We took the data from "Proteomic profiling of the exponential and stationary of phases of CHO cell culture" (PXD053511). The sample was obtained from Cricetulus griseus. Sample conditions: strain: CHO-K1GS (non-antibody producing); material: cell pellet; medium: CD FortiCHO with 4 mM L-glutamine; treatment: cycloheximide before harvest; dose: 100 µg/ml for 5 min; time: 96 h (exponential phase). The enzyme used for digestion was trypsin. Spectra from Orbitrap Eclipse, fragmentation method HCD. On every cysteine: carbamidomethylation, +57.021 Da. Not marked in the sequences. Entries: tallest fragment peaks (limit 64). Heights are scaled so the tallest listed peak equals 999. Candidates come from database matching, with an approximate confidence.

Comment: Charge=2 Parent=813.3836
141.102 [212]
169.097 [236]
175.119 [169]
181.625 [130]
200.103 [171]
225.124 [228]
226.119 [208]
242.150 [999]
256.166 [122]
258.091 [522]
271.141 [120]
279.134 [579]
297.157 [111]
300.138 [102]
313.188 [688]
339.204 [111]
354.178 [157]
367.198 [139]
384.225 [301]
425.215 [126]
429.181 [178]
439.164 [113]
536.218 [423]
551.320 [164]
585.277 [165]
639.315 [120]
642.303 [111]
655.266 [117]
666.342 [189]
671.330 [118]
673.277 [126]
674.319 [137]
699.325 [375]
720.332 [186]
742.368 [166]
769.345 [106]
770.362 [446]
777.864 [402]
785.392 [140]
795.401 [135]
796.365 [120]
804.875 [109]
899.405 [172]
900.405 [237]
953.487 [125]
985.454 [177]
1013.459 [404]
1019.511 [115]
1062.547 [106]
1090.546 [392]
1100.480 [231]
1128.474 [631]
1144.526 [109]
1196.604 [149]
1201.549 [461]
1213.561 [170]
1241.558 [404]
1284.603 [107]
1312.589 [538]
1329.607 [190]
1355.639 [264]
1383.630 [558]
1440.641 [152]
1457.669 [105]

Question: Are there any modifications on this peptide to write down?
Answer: No.

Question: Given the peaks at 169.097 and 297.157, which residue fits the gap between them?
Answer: Here the gap is 128.060, a match for glutamine (Q) with its residue mass of 128.059.

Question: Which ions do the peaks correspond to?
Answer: 279.134 -> y2 +PY; 439.164 -> y3 +C; 536.218 -> y4 +P; 673.277 -> y5 +H; 900.405 -> y7 +NL; 1144.526 -> y9 +ML; 1201.549 -> y10 +G; 1329.607 -> y11 +Q; 1457.669 -> y12 +Q; 777.864 -> y13 2+ +P; 169.097 -> b2 +AP; 297.157 -> b3 +Q; 425.215 -> b4 +Q; 953.487 -> b9; 1090.546 -> b10 +H; 674.319 -> b12 2+ +PC; 1312.589 -> y11-NH3; 1440.641 -> y12-NH3; 769.345 -> y13-NH3 2+; 141.102 -> a2; 1062.547 -> a10; 804.875 -> parent-NH3 2+; 354.178 -> internal-PQQ

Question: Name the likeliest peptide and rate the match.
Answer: APQQGMLNLHPCPY
Chance of being right: 99%

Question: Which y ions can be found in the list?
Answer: y2, y3, y4, y5, y7, y9, y10, y11, y12 and y13.

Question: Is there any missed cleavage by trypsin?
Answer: There are none.

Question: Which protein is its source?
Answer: Laminin subunit alpha-5 (Lama5, G3HGW6), residues 1139 to 1152; the same sequence is also encoded elsewhere (other genes: 1).

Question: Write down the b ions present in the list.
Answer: b2, b3, b4, b9, b10 and b12.